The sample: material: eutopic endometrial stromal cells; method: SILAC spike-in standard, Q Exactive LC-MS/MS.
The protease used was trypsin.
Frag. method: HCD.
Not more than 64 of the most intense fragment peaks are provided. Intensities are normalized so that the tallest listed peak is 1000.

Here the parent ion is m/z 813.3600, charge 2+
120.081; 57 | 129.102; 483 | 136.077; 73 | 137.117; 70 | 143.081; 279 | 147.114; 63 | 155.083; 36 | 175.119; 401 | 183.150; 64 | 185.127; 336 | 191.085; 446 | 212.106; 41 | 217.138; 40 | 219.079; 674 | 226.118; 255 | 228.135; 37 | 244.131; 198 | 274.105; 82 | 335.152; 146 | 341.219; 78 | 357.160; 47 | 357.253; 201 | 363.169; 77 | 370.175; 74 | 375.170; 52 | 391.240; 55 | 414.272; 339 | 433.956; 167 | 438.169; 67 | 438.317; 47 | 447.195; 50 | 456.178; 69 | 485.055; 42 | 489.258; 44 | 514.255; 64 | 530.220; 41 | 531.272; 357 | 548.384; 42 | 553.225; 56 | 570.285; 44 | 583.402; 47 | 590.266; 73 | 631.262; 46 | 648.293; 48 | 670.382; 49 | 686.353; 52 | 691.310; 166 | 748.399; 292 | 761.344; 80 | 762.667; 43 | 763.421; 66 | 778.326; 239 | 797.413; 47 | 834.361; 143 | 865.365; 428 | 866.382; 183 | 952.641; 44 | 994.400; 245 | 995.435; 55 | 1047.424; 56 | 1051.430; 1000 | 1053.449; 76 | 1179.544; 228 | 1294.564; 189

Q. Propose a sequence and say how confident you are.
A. SMLDKGESSC[Carbamidomethyl]PVC[Carbamidomethyl]R 0.99

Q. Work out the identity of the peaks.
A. {"y1": 175.119, "a2": 191.085, "b2": 219.079, "internal DK": 244.131, "internal GES": 274.105, "y2": 335.152, "internal C[Carbamidomethyl]PV": 357.160, "b4": 447.195, "y4": 531.272, "y10++": 590.266, "y5": 691.310, "b7": 761.344, "y6": 778.326, "y7": 865.365, "y8": 994.400, "y9": 1051.430, "y10": 1179.544, "y11": 1294.564}

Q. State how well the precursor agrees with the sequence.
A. Calculated m/z: 813.3577; error: +2.9 ppm.

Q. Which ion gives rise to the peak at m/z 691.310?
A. The annotation at m/z 691.310 is y5, which stands for the last 5 residues (CPVCR), charge 1+.

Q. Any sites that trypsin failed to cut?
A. 1 (after K5).